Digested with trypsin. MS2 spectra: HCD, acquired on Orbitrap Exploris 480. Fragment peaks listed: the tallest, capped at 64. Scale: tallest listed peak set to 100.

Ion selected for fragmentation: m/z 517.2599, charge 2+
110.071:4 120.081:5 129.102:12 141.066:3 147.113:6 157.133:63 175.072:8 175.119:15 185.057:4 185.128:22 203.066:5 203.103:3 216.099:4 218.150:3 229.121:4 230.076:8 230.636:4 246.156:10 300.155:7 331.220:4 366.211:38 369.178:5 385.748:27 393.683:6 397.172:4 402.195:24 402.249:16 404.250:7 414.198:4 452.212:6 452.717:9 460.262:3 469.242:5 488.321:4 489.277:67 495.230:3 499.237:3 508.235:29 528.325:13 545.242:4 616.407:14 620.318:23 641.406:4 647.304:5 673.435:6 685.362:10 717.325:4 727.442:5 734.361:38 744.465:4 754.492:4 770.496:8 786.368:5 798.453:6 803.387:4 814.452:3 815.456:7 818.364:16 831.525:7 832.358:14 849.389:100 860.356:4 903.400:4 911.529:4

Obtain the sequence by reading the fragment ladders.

Charge 2+ and m/z 517.2599 put the neutral mass of the precursor at 1032.505 Da.

The y series goes from the C-terminus, and its starting value is water plus a proton (19.018):
y1 175.119: +156.101 = R
y2 246.156: +71.037 = A
y? 402.249: +156.093 = a mass that would fit R, or G + V
y? 489.277: +87.028 = S
y? 620.318: +131.041 = M
y? 734.361: +114.043 = N
y? 849.389: +115.028 = D
Last y -> MH+ (whole peptide): 184.12 = a mass that would fit A + L/I

b ladder, starting at 1.007 for a proton, read from the N-terminus:
b2 185.128: +184.121 = a mass that would fit A + L/I
b3 300.155: +115.027 = D
b4 414.198: +114.043 = N
b5 545.242: +131.044 = M

Result: (184.121 Da)DNMS(156.093 Da)AR, incomplete where a mass is shown.

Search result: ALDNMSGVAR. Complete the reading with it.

Gap 184.121 -> AL (184.121)
Gap 156.093 -> GV (156.090)
Calculated mass 1032.502 Da; observed 1032.505 Da.

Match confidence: 0.99
Assigned peaks: [(157.133, "a2+"), (175.119, "y1+"), (185.128, "b2+"), (230.076, "internal DN"), (246.156, "y2+"), (300.155, "b3+"), (397.172, "b4-NH3+"), (402.249, "y4+"), (414.198, "b4+"), (489.277, "y5+"), (545.242, "b5+"), (620.318, "y6+"), (734.361, "y7+"), (832.358, "y8-NH3+"), (849.389, "y8+")]
Another precursor seems to contribute: LRTGQEIILPQRK, charge 3, m/z 517.98; its peaks: y1+ 147.113, y4+ 528.325, y5+ 641.406, b6+ 685.362, y6+ 754.492, b8+ 911.529